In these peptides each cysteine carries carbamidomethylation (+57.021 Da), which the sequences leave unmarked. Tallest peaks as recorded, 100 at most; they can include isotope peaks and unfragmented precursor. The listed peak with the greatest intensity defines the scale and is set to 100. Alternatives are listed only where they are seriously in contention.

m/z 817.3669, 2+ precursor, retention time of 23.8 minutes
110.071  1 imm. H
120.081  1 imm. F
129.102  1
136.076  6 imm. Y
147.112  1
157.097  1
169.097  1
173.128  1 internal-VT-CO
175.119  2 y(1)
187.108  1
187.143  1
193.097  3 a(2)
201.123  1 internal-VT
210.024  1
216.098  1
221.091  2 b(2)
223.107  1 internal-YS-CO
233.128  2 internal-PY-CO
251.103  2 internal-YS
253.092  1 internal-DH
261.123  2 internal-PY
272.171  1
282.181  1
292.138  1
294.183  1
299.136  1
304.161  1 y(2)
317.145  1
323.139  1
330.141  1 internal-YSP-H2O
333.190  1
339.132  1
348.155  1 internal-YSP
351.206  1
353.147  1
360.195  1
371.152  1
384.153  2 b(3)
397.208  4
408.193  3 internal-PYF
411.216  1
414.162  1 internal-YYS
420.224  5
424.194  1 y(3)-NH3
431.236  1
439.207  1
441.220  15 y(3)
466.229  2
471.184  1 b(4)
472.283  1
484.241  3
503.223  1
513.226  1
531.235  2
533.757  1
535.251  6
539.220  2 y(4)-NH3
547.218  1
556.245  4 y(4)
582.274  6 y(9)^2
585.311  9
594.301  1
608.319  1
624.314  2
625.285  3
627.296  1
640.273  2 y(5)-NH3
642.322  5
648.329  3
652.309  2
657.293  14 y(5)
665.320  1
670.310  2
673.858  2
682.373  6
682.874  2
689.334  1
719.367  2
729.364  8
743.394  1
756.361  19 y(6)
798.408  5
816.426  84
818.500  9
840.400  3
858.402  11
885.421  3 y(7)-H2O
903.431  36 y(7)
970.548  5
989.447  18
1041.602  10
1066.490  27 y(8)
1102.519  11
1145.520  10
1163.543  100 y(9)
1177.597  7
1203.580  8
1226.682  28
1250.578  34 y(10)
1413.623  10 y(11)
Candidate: GYYSPYFVTDHER (99%)
Monoisotopic mass: 1632.7209 Da; Matched intensity: 50%; Protein: Uncharacterized protein (PPAR00522_LOCUS17685, A0A7S0VJG3); Location: 233-245; Neutral mass: 1632.719 Da

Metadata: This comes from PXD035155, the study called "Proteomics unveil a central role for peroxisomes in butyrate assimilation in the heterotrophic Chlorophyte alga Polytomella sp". organism=Polytomella sp. SAG 198.80. Sample conditions: strain: SAG 198.80; material: cells; medium: HBP medium with butyrate (1 gC/L); time: exponential growth phase. For digestion, trypsin was used. Instrument = Q Exactive HF.